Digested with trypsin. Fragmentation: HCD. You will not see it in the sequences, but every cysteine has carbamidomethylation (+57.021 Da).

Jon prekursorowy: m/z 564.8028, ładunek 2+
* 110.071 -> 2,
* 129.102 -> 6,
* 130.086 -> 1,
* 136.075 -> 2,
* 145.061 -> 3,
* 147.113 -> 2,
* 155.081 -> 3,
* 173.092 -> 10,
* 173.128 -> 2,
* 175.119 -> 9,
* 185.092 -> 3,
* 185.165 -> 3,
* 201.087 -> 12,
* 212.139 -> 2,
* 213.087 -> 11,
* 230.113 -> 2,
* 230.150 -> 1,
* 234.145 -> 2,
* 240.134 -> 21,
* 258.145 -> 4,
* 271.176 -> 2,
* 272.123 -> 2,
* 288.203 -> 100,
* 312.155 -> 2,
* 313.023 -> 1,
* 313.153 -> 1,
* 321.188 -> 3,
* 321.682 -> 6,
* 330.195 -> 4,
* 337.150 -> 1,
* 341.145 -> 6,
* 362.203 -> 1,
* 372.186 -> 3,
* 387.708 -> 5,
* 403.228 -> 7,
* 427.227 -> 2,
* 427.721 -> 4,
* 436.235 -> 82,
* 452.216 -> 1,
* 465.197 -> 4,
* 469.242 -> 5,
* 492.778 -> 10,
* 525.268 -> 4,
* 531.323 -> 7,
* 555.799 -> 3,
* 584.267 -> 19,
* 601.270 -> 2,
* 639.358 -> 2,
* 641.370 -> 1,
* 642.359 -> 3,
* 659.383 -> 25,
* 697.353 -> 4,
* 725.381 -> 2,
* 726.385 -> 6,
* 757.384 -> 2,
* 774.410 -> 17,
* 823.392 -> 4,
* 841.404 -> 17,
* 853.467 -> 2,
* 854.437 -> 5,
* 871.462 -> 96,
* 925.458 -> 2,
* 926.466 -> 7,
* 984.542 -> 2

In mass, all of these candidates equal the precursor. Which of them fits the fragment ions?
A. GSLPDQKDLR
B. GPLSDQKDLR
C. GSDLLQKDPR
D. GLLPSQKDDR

Select A (GSLPDQKDLR).

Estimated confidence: 99%
Ions assigned:
288.203: y2
871.462: y7
436.235: y7++
659.383: y5
240.134: b3-H2O
584.267: internal PDQKD
841.404: b8
774.410: y6
213.087: internal PD
492.778: y8++
175.119: y1
403.228: y3
531.323: y4
321.682: y5-NH3++
341.145: internal PDQ
469.242: internal PDQK
854.437: y7-NH3
387.708: y6++
427.721: y7-NH3++
258.145: b3
330.195: y5++
823.392: b8-H2O
697.353: internal PDQKDL
642.359: y5-NH3
555.799: precursor-H2O++
321.188: y5-H2O++
185.092: internal PD-CO
372.186: internal DQK
145.061: b2
427.227: y7-H2O++
271.176: y2-NH3
757.384: y6-NH3
984.542: y8
230.150: a3
641.370: y5-H2O
452.216: b5-H2O